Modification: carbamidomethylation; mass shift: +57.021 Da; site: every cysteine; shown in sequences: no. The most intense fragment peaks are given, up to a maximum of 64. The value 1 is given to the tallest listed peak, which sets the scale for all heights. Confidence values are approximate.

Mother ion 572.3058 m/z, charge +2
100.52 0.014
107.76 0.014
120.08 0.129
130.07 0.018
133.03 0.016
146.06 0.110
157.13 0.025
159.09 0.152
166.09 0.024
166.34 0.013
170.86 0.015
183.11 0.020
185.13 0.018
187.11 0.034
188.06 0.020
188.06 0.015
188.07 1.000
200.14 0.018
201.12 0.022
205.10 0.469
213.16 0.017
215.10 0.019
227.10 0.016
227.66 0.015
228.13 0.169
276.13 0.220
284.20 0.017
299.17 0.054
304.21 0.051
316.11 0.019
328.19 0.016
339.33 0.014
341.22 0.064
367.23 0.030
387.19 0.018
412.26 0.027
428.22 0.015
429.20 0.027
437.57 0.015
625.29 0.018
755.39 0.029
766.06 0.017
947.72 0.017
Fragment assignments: imm(W) 159.09; a2 200.14; y1 205.10; b2 228.13; y2 276.13; int VLA 284.20; int NLA 299.17; int AED 316.11; int DVL 328.19; b3 341.22; b4 412.26; int NLAE 428.22; int LAED 429.20; b7 755.39
Putative peptide: INLAEDVLAW (firm, 99%)
Modifications: none
Formula: C53H82N12O16
Precursor mass error: -0.1 ppm
Explained intensity: 42%
Protein: BOS complex subunit NCLN (NCLN, Q969V3)
Location: 361-370
Observed mass: 1142.597 Da
Order not shown by the fragments: I1-N2, E5-V7

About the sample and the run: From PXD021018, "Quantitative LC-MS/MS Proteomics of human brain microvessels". Species of origin: Homo sapiens. The sample: material: brain microvessels; extract: tryptic peptides (FASP). Proteins were digested with trypsin. Mass spectrometer Q Exactive HF, fragmentation HCD.